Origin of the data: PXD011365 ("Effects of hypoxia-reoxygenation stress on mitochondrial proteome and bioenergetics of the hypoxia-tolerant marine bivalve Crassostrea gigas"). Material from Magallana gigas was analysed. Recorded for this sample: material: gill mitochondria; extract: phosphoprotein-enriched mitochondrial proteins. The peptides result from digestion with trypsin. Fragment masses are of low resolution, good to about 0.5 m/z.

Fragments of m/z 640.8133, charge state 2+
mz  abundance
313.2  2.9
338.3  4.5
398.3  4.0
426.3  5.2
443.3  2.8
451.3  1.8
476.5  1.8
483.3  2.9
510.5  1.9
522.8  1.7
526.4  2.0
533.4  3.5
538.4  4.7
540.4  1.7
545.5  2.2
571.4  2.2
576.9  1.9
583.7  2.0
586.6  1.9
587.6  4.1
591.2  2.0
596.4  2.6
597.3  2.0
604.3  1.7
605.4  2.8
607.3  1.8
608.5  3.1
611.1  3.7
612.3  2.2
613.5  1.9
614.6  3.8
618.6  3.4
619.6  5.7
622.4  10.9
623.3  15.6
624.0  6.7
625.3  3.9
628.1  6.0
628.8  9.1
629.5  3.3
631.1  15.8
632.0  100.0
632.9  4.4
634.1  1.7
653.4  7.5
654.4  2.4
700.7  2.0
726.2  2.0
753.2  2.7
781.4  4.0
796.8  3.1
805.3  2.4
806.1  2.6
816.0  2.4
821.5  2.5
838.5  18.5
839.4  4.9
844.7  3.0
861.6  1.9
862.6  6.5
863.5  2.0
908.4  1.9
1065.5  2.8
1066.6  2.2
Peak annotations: 313.2 (b4-NH3) | 338.3 (y2) | 426.3 (b5-NH3) | 443.3 (b5) | 451.3 (y3) | 483.3 (b6-NH3) | 538.4 (y4) | 632.0 (prec-H2O++) | 653.4 (y5) | 654.4 (y5 iso1) | 781.4 (y6) | 821.5 (y7-NH3) | 838.5 (y7) | 839.4 (y7 iso1) | 1065.5 (y10) | 1066.6 (y10 iso1)
Peptide call: QSGGLGQDSLYR
Confidence: very strong
Molecular formula: C53H85N17O20; Mass error: -2.8 ppm; Cleavages seen: 7 of 11; Measured neutral mass: 1279.612 Da